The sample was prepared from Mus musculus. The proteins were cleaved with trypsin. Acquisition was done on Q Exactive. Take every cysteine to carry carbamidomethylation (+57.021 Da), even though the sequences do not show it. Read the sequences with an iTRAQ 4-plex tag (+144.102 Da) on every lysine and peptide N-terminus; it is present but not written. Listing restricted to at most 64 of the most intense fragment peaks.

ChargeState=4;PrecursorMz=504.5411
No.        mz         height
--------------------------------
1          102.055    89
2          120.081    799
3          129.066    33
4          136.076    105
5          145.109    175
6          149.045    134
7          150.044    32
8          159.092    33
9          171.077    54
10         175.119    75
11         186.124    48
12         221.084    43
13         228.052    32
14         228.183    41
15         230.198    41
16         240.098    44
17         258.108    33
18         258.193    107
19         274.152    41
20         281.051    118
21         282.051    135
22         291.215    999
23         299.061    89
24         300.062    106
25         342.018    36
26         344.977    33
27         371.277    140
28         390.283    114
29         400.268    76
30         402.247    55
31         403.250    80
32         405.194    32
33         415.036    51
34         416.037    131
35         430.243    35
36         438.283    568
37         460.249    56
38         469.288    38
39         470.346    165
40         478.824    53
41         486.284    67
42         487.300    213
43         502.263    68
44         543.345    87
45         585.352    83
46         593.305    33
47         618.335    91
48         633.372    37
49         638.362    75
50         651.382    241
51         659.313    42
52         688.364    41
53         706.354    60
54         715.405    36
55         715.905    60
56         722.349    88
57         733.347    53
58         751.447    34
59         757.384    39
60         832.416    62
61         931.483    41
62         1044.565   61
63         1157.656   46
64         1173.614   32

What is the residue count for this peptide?
It contains 13 residues.

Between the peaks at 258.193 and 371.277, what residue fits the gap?
The distance between the peaks is 113.084, which fits the residue mass of leucine or isoleucine (L/I), 113.084.

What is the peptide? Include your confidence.
LLVVDKETDEFFK
Conf.: 99%

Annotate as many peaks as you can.
102.055 -> E immonium; 120.081 -> F immonium; 145.109 -> whole tag; 230.198 -> a1; 258.193 -> b1; 291.215 -> y1; 371.277 -> b2; 402.247 -> KE internal; 438.283 -> y2; 470.346 -> b3; 478.824 -> b6(2+); 487.300 -> VDK internal; 543.345 -> b7(2+); 585.352 -> y3; 651.382 -> b9(2+); 715.905 -> b10(2+)